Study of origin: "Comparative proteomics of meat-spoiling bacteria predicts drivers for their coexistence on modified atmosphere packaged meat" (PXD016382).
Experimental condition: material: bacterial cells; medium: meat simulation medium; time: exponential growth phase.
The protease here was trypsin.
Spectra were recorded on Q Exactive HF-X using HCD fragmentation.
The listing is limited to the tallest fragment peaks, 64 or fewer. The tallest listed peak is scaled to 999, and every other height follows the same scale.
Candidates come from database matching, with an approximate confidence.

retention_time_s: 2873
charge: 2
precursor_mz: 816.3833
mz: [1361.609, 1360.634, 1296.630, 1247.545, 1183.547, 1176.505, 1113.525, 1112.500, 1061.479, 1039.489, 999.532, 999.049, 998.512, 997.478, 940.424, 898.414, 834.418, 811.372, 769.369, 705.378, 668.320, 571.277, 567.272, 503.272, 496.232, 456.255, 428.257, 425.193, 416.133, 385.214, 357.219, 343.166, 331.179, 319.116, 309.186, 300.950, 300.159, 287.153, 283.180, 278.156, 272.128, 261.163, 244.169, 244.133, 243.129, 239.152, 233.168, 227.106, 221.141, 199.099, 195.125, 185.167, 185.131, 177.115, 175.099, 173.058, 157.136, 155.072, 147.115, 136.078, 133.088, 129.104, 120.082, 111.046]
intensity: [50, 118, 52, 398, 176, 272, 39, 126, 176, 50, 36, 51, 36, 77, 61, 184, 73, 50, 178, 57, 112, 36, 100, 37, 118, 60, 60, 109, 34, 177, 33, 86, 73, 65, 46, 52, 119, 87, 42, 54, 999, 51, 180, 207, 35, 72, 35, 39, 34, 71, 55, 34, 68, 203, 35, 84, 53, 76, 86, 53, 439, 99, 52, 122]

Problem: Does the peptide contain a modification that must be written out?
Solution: Yes. What should be reported: oxidation on M13.

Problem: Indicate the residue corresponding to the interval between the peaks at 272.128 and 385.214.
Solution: The spacing comes out at 113.086. That corresponds to leucine or isoleucine (L/I), residue mass 113.084.

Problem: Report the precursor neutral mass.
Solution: Computed: 1630.752 Da. Method: (m/z − 1.00728) × 2.

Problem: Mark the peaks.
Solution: 147.115 y1 | 278.156 y2 | 425.193 y3 | 496.232 y4 | 567.272 y5 | 668.320 y6 | 769.369 y7 | 898.414 y8 | 1061.479 y9 | 1176.505 y10 | 1247.545 y11 | 1360.634 y12 | 173.058 b2 | 272.128 b3 | 385.214 b4 | 456.255 b5 | 571.277 b6 | 129.104 y1-18 | 503.272 y5-64 | 834.418 y8-64 | 997.478 y9-64 | 1183.547 y11-64 | 1296.630 y12-64 | 244.133 a3 | 357.219 a4 | 428.257 a5 | 157.136 internal-IA-28 | 185.131 internal-IA | 300.159 internal-IAD | 136.078 imm Y

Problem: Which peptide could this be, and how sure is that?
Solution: DGVIADYETTAAM(+15.99)MK
Confidence in the match: probable
Not ruled out: DGVIADYETTAAMM(+15.99)K, unlikely

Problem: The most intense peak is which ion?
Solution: It is b3 at m/z 272.128: the first 3 residues (DGV), charge 1+.